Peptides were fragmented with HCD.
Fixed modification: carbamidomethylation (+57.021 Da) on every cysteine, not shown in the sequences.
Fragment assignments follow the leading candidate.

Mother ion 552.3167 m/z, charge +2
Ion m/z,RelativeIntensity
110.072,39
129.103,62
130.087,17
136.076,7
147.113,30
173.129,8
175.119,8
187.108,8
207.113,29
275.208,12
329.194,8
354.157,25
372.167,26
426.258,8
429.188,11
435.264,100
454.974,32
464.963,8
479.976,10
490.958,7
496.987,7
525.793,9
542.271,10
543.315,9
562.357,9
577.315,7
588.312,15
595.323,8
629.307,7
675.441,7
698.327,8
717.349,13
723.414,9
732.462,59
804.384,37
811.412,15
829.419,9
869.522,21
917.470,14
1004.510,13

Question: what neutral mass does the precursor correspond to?
(m/z − 1.00728) × 2 = 1102.619 Da.

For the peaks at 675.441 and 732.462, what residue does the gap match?
That is a gap of 57.021, so it matches glycine (G) (residue mass 57.021).

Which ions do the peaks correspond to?
147.113: y1+, 275.208: y2+, 562.357: y5+, 675.441: y6+, 732.462: y7+, 869.522: y8+, 435.264: y8++, 372.167: b3+, 429.188: b4+, 542.271: b5+, 629.307: b6+, 829.419: b8+, 129.103: y1-H2O+, 130.087: y1-NH3+, 426.258: y8-H2O++, 354.157: b3-H2O+, 698.327: b7-H2O+, 811.412: b8-H2O+, 207.113: a2+, 543.315: p-H2O++, 110.072: imm H

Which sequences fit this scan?
SFHGLSSLKK
Certainty: confident, 99%
Runners-up: nothing close

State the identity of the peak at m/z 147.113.
You are looking at y1+ at m/z 147.113, which corresponds to the last residue (K), charge 1+.

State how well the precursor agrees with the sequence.
Referenced to the computed m/z of 552.3140, the error is +4.8 ppm.

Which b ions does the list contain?
b3, b4, b5, b6 and b8.